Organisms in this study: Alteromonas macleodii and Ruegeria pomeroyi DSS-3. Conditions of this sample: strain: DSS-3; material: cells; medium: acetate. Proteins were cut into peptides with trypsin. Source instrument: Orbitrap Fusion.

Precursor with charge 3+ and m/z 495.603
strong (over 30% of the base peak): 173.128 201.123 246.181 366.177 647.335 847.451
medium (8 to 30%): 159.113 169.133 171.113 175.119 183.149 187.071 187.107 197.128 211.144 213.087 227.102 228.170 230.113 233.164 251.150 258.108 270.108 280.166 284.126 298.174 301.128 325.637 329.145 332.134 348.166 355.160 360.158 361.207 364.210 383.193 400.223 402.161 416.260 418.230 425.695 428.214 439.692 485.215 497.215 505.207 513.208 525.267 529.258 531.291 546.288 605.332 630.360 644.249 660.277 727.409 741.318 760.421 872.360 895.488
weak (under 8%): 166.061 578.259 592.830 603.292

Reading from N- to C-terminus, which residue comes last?
That is lysine (K).

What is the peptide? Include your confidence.
VAAGEPLSITQGDVK
Match confidence: 99%
Other candidates: n/a

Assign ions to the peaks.
171.113,b2
228.170,y2-H2O
246.181,y2
258.108,AGE internal
280.166,PLS-H2O internal
284.126,GEP internal
298.174,PLS internal
329.145,AAGE internal
355.160,AGEP internal
361.207,y3
400.223,y4-H2O
402.161,TQGD internal
418.230,y4
428.214,b5
525.267,b6
529.258,y5-NH3
546.288,y5
647.335,y6
760.421,y7
847.451,y8
Looks chimeric with: DIHPDYHMIDVK, charge 3, m/z 494.91; its peaks: b3 366.177, b5 578.259, y5 605.332, b6 741.318